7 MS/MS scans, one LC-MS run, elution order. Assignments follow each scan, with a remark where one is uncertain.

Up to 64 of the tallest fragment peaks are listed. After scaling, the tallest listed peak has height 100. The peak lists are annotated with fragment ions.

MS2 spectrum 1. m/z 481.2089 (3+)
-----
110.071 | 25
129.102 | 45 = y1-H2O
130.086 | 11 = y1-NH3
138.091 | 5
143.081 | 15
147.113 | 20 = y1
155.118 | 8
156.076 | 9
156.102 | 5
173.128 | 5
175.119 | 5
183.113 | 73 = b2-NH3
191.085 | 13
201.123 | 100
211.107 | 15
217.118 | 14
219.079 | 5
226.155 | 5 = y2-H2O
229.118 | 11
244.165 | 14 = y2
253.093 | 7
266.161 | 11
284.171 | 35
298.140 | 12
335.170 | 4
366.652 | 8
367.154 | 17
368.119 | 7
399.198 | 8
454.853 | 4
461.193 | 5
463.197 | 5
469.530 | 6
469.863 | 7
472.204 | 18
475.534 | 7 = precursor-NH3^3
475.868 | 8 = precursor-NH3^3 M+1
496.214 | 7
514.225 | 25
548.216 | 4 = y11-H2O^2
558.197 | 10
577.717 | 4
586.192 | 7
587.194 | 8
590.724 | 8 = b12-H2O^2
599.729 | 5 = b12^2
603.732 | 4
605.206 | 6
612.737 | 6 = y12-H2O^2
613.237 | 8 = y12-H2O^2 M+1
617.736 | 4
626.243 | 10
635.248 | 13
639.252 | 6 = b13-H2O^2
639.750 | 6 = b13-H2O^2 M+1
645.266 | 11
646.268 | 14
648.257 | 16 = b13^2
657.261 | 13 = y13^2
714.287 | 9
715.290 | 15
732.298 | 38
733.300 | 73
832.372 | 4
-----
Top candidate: KAEGAGTEEEGTPK plus a calcium ion in place of two protons (+37.947 Da), site not determined - very low, 30% or anything else - medium, 70%

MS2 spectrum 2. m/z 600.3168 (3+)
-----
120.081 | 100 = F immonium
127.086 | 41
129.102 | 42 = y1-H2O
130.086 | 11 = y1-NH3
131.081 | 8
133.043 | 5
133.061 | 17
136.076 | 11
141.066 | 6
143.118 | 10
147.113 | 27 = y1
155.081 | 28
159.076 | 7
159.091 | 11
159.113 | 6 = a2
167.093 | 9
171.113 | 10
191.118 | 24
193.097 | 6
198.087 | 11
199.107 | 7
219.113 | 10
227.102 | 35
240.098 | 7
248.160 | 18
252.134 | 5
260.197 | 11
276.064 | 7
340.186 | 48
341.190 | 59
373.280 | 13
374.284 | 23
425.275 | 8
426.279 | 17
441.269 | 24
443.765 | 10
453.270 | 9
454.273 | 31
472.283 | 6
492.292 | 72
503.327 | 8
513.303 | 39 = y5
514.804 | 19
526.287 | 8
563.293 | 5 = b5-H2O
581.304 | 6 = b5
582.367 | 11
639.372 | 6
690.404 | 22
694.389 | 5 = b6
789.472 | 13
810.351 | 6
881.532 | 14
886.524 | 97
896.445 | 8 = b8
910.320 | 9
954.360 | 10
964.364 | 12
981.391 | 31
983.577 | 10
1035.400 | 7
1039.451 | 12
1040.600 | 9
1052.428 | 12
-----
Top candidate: SVH[Carbamidomethyl]SLISDFKDPPTAK - very low, 30% or anything else - medium, 70%

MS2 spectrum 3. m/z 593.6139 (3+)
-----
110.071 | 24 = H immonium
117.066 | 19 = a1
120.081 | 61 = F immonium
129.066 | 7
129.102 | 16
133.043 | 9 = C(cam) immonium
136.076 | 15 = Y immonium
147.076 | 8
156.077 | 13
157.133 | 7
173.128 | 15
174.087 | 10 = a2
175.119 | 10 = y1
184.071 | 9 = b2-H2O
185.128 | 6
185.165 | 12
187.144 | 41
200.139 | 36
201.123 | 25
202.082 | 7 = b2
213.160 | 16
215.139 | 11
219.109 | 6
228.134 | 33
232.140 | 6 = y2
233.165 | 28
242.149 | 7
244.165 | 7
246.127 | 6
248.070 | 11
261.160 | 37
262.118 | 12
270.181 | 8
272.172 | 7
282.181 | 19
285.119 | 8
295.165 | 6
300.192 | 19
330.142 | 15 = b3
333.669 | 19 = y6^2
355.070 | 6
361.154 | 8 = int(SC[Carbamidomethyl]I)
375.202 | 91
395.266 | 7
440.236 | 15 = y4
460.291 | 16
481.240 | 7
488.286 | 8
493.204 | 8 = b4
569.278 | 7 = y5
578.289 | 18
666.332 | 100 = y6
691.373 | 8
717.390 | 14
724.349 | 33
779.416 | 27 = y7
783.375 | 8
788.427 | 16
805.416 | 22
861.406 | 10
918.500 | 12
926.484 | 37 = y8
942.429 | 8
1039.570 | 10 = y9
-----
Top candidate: [Carbamidomethyl]-SGQYSC[Carbamidomethyl]IFLPEHAGR - medium, 70% or anything else - very low, 30%

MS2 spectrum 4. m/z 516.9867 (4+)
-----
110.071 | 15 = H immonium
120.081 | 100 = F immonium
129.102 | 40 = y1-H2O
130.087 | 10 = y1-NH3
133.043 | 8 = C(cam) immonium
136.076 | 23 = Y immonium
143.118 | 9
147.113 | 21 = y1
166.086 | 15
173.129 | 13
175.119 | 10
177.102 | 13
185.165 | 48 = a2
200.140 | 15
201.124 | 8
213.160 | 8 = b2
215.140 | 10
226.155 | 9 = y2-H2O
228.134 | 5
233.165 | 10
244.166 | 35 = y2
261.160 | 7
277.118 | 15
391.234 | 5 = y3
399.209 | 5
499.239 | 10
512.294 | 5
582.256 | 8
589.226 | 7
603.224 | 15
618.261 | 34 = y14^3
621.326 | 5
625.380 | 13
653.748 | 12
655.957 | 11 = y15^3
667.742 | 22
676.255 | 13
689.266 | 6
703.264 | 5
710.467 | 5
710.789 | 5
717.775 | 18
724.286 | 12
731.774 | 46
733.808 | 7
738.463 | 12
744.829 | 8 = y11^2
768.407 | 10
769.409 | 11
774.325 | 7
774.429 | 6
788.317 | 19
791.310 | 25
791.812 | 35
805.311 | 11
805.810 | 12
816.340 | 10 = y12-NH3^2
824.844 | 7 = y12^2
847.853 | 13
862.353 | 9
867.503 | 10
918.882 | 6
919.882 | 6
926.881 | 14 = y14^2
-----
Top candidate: VLGFC[Carbamidomethyl]HYYLPEEQFPK, carrying a potassium ion in place of a proton (+37.956 Da) at an undetermined site - low, 40% or anything else - low, 60%

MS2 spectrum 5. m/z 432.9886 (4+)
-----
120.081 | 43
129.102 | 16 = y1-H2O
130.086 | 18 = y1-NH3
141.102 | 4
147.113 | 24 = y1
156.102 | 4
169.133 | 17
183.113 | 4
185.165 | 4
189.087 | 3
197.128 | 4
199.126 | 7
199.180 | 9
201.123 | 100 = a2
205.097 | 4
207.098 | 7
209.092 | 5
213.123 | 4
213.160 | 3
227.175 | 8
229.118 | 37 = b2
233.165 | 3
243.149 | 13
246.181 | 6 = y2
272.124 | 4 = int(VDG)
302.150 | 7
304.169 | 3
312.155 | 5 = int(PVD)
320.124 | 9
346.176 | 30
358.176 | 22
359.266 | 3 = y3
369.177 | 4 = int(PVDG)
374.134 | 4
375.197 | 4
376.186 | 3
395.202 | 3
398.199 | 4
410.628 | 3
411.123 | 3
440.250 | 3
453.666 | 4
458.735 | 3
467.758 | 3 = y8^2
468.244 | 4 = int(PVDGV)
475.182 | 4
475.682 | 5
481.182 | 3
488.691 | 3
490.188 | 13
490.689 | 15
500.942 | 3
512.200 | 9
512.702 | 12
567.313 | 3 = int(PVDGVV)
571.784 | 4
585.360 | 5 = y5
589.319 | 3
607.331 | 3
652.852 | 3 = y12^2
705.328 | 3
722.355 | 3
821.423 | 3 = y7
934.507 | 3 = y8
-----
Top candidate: VEPVDGVVLVDPELVK with a sodium ion in place of a proton (+21.982 Da) (unlocalised) - fairly high, 90%
From protein: S-arrestin (SAG, P08168)
Species: Bos taurus

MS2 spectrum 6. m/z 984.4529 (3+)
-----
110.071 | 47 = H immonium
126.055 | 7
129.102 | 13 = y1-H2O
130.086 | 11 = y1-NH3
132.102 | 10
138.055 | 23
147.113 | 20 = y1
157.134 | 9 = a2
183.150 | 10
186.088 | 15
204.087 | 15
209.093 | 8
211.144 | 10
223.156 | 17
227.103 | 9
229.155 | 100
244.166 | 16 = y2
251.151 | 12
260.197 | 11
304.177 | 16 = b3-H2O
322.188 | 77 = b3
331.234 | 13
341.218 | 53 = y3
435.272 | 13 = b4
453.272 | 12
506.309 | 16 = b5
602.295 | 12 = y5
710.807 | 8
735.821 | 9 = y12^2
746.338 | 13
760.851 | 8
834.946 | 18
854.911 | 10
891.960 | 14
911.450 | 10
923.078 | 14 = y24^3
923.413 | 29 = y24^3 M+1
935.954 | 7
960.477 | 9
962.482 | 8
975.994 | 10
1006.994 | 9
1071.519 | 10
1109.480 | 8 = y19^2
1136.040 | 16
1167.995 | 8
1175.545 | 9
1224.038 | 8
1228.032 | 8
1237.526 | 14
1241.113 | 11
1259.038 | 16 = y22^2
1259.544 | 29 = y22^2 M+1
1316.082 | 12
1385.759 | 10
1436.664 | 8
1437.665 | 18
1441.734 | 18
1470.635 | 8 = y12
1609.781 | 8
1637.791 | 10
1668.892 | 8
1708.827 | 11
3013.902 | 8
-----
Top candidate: AIHIALDC[Carbamidomethyl]C[Carbamidomethyl]GLTGVPEQFLTDTC[Carbamidomethyl]PPK with a calcium ion in place of two protons (+37.947 Da) (unlocalised) - low, 40% or anything else - low, 60%

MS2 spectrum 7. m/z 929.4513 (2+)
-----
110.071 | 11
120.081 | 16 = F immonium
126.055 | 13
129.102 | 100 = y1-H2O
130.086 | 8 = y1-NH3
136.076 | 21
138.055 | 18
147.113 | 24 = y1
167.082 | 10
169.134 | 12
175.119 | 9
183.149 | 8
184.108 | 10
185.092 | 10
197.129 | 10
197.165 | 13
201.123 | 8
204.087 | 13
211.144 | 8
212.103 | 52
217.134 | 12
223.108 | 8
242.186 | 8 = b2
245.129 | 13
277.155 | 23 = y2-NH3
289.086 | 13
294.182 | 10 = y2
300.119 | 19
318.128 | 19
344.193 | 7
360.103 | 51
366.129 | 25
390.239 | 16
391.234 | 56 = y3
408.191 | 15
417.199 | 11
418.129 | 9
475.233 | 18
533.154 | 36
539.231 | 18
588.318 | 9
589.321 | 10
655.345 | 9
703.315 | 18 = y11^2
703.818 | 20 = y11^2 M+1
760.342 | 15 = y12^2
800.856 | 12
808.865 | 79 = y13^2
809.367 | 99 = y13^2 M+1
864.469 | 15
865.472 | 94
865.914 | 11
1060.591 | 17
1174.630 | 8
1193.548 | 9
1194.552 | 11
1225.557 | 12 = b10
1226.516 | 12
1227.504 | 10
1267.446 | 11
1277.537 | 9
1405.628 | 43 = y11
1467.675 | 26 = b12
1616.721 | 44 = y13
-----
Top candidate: KIPNPDFFEDLEPFK plus a sodium ion in place of a proton (+21.982 Da), site not determined - fairly high, 90%
From protein: Calnexin (CANX, A7Z066)
Species: Bos taurus

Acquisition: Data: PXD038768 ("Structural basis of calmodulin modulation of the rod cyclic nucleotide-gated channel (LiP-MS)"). Species sampled: Bos taurus. Rod outer segments in LiP buffer, calmodulin titration, 5 min proteinase K or water, boiled, deoxycholate, TCEP/iodoacetamide, trypsin/Lys-C, C18 cleanup; Easy-nLC 1200 C18 120 min gradient, Orbitrap Exploris 480, 41-window DIA; pooled DDA for library. The sample: material: rod outer segment membranes. Digestion: trypsin. How were the spectra acquired? On Orbitrap Exploris 480, using HCD.